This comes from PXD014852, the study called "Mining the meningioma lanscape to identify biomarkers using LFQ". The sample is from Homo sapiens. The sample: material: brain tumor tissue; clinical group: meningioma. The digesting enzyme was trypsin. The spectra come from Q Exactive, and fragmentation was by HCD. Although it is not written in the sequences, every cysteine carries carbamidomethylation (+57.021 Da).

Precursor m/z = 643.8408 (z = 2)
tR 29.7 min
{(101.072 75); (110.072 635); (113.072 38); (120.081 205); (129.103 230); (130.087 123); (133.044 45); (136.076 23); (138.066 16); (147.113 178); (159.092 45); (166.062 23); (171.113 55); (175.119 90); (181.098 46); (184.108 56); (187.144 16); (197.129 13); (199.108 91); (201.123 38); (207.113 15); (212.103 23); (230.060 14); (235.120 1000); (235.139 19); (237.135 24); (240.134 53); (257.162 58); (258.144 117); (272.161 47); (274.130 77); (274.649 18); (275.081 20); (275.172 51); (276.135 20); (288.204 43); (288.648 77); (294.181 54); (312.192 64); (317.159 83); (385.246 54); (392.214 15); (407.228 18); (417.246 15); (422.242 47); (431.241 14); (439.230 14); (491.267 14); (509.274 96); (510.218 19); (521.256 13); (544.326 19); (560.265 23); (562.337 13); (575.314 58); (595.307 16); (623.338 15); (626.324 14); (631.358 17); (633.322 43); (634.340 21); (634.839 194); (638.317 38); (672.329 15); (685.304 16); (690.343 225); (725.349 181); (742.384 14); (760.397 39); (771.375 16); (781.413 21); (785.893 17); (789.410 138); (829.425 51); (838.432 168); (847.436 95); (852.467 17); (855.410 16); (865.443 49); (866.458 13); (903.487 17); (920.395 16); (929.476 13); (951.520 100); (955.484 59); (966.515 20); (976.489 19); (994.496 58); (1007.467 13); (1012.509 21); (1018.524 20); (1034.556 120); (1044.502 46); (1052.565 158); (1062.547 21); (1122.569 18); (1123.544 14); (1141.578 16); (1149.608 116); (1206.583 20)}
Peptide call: HPTIISESFQK
P(correct): 99%
Alternative assignments: nothing close
Molecular formula: C58H91N15O18 | Precursor mass error: +0.3 ppm | Matched intensity: 70% | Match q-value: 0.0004 | Protein match: T-complex protein 1 subunit delta (CCT4, P50991) | Position in protein: 129-139 | Species: Homo sapiens | Observed mass: 1285.667 Da | Order taken from the database: none
Peak annotations: b2 235.120 | imm H 110.072 | y1-H2O 129.103 | imm F 120.081 | precursor-H2O^2 634.839 | y6 725.349 | y1 147.113 | y7 838.432 | y9 1052.565 | y1-NH3 130.087 | y9-H2O 1034.556 | y2-NH3 258.144 | y10 1149.608 | y8 951.520 | y4 509.274 | b8-H2O 847.436 | internal PT 199.108 | imm Q 101.072 | internal PTI 312.192 | y10^2 575.314 | b9-H2O 994.496 | y2-H2O 257.162 | internal PT-CO 171.113 | internal PTI-H2O 294.181 | y2 275.172 | b8 865.443 | y3 422.242 | internal PT-H2O 181.098 | b7-H2O 760.397 | y5 638.317 | internal IS 201.123 | b9 1012.509 | internal FQ 276.135 | b5-H2O 544.326 | b10-H2O 1122.569 | b6-H2O 631.358 | b10-NH3 1123.544 | y4-H2O 491.267 | b4-H2O 431.241 | b5 562.337